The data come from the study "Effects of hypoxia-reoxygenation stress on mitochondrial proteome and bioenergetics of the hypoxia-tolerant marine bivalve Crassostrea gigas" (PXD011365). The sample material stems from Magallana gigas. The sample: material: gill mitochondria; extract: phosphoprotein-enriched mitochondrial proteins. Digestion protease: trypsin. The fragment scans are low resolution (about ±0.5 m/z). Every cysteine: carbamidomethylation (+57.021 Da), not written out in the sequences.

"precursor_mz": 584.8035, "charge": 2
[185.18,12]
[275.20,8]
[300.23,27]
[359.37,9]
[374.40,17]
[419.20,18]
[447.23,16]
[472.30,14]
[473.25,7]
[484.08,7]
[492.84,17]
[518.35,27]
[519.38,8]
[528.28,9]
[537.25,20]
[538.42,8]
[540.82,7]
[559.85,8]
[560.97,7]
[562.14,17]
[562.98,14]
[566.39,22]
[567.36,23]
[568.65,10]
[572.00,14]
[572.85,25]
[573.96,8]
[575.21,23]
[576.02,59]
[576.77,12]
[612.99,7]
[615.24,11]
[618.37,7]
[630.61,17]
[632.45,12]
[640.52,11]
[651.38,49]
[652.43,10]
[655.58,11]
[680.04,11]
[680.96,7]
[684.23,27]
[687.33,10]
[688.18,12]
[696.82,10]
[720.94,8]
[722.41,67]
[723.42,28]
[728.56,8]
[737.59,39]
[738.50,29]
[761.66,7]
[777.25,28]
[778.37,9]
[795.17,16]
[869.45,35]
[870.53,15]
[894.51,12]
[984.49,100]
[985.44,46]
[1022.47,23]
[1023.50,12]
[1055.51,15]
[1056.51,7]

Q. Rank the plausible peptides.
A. IADFANYVQK
ID confidence: confident

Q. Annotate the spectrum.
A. [(185.18, "b2"), (275.20, "y2"), (300.23, "b3"), (374.40, "y3"), (419.20, "a4"), (447.23, "b4"), (492.84, "y8++"), (518.35, "b5"), (528.28, "y9++"), (537.25, "y4"), (538.42, "y4 isotope"), (576.02, "precursor-H2O++"), (615.24, "b6-NH3"), (632.45, "b6"), (651.38, "y5"), (652.43, "y5 isotope"), (722.41, "y6"), (723.42, "y6 isotope"), (869.45, "y7"), (870.53, "y7 isotope"), (894.51, "b8"), (984.49, "y8"), (985.44, "y8 isotope"), (1022.47, "b9"), (1023.50, "b9 isotope"), (1055.51, "y9"), (1056.51, "y9 isotope")]

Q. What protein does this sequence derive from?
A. Protein-tyrosine-phosphatase (A0A8W8J3A0), residues 2084 to 2093; the same sequence is also encoded elsewhere (other genes: 3).

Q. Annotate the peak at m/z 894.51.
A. m/z 894.51 represents b8, namely the first 8 residues (IADFANYV), charge 1+.